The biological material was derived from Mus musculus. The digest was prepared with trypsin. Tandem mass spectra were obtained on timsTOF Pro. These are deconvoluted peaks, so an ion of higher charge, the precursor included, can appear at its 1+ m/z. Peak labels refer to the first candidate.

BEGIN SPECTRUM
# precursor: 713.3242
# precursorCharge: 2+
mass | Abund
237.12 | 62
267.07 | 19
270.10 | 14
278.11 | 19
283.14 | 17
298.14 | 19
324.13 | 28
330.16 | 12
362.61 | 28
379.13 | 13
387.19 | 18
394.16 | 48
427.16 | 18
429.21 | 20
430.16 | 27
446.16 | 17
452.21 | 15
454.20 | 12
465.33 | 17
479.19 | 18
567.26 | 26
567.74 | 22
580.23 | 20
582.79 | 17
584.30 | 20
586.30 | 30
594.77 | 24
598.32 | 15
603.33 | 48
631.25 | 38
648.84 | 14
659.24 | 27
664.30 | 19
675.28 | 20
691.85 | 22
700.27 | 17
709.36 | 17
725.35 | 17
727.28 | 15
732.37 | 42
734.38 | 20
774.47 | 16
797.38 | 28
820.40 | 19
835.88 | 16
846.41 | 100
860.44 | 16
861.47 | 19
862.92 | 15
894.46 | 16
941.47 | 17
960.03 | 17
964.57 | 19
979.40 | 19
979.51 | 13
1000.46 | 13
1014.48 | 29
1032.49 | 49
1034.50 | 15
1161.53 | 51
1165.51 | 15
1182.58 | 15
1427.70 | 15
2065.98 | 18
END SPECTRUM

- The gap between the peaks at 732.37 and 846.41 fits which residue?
  The peaks are 114.04 apart, matching asparagine (N) with residue mass 114.04.

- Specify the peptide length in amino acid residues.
  Residues: 10.

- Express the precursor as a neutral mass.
  With 1.00728 as the proton mass, (m/z − 1.00728) × 2 = 1424.634 Da.

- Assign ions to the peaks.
  y4 = 603.33 | y5 = 732.37 | y6 = 846.41 | y7 = 1032.49 | y8 = 1161.53 | b3 = 394.16 | y4-NH3 = 586.30 | y7-H2O = 1014.48 | a2 = 237.12 | int. YEW = 479.19

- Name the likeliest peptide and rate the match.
  1) TYEWNEWELR 0.99